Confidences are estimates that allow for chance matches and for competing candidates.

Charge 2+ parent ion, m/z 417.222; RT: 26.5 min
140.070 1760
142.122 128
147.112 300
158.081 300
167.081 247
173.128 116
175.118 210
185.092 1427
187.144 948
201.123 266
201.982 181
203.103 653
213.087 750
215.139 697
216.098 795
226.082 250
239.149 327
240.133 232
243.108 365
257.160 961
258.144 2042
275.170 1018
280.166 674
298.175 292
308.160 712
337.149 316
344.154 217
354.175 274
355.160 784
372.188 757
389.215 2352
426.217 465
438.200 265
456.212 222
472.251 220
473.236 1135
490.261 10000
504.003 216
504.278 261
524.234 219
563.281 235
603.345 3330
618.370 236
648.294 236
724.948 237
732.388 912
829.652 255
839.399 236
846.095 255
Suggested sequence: ETITNQK - secure, 99%
Modified residues: none
Calculated mass: 832.4290 Da
Matched intensity: 68%
Fragment matches:
y1 147.112
int(TI-CO) 187.144
a2 203.103
b2-H2O 213.087
int(TI) 215.139
int(TN) 216.098
int(NQ) 243.108
y2-H2O 257.160
y2-NH3 258.144
y2 275.170
int(TNQ) 344.154
y3-NH3 372.188
y3 389.215
y4-H2O 472.251
y4-NH3 473.236
y4 490.261
y5 603.345

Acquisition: Sample organism: Arabidopsis thaliana. The peptides come from proteins digested with trypsin.